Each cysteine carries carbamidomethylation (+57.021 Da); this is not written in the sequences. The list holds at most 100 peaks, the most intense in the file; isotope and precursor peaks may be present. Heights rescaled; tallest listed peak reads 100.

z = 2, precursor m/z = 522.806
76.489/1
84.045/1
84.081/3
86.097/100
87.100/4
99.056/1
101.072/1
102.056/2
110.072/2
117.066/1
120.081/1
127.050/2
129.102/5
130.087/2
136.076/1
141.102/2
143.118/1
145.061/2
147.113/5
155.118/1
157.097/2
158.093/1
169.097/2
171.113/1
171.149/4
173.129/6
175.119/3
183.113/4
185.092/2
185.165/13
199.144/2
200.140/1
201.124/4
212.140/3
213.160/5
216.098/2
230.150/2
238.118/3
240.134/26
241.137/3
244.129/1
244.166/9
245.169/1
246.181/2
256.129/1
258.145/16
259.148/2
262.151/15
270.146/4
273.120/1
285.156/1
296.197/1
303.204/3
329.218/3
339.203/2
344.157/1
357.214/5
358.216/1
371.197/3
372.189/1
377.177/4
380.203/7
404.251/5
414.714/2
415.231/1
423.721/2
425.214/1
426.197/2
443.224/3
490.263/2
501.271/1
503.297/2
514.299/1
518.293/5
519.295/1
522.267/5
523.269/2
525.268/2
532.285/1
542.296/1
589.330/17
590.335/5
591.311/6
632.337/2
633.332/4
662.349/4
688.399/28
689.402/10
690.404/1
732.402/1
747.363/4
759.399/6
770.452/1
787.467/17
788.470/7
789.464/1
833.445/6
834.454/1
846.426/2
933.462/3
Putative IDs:
* GSIVVANTGVK - 99%
Monoisotopic mass: 1043.5975 Da
Matched intensity: 70%
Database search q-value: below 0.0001
Observed mass: 1043.597 Da
Residues the ladder does not order: G1-S2
Labelled peaks:
- 86.097: imm. L/I
- 688.399: y7
- 240.134: b3-H2O
- 589.330: y6
- 787.467: y8
- 258.145: b3
- 185.165: IV-CO internal
- 689.402: y7+i
- 788.470: y8+i
- 173.129: SI-CO internal
- 404.251: y4
- 590.335: y6+i
- 147.113: y1
- 518.293: y5
- 213.160: IV internal
- 357.214: b4
- 129.102: y1-H2O
- 201.124: SI internal
- 171.149: VV-CO internal
- 183.113: SI-H2O internal
- 87.100: imm. L/I+i
- 303.204: y3
- 241.137: b3-H2O+i
- 329.218: a4
- 84.081: imm. K-NH3
- 230.150: a3
- 130.087: y1-NH3
- 157.097: GV internal
- 199.144: VV internal
- 339.203: b4-H2O
- 145.061: b2
- 216.098: NT internal
- 259.148: b3+i
- 127.050: b2-H2O
- 246.181: y2
- 690.404: y7+2i
- 117.066: a2
- 372.189: NTGV internal
- 344.157: ANTG internal
- 273.120: NTG internal
- 143.118: VA-CO internal
- 519.295: y5+i
- 171.113: VA internal
- 501.271: y5-NH3
- 358.216: b4+i
- 285.156: VAN internal

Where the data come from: The sample was digested using trypsin. MS2 fragmentation method: HCD.